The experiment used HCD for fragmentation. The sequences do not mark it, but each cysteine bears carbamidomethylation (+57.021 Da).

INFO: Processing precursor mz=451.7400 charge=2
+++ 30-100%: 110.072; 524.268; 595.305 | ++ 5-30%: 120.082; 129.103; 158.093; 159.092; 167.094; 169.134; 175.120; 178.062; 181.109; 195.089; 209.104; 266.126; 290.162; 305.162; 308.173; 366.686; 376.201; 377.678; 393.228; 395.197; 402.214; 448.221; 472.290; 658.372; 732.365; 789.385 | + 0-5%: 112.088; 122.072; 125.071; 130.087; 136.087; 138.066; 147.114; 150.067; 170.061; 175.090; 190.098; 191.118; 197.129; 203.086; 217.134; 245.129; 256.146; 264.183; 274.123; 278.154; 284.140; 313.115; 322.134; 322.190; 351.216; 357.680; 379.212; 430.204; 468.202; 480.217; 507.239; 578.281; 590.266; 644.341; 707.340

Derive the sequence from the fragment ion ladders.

Precursor (2+) at m/z 451.7400: neutral mass 901.465 Da.

y ladder, starting at 19.018 for water plus a proton, read from the C-terminus:
y1 175.120: +156.102 = R
y2 322.190: +147.070 = F
y3 393.228: +71.038 = A
y4 524.268: +131.040 = M
y5 595.305: +71.037 = A
y6 732.365: +137.060 = H
y7 789.385: +57.020 = G
What remains between the final y ion and the whole peptide (MH+)? 113.09 = L/I

b series, reading in from the N-terminus, initial value a proton (1.007):
b(n) 308.173: +307.166 = an unassigned stretch
b(n) 379.212: +71.039 = A

Sequence matched: LGHAMAFR (theoretical mass 901.459 Da). The steps do not tell L from I, so the letters chosen there are not shown by the ladders.

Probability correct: 0.99
Fragment matches: 595.305 [y5] | 524.268 [y4] | 110.072 [immonium H] | 366.686 [y6++] | 175.120 [y1] | 195.089 [internal-GH] | 209.104 [internal-HA] | 308.173 [b3] | 120.082 [immonium F] | 393.228 [y3] | 290.162 [b3-H2O] | 181.109 [internal-HA-CO] | 305.162 [y2-NH3] | 395.197 [y7++] | 158.093 [y1-NH3] | 266.126 [internal-GHA] | 789.385 [y7] | 167.094 [internal-GH-CO] | 732.365 [y6] | 376.201 [y3-NH3] | 274.123 [internal-AMA] | 322.190 [y2] | 379.212 [b4] | 203.086 [internal-AM] | 351.216 [a4] | 578.281 [y5-NH3] | 507.239 [y4-NH3] | 112.088 [immonium R-NH3] | 175.090 [internal-AM-CO]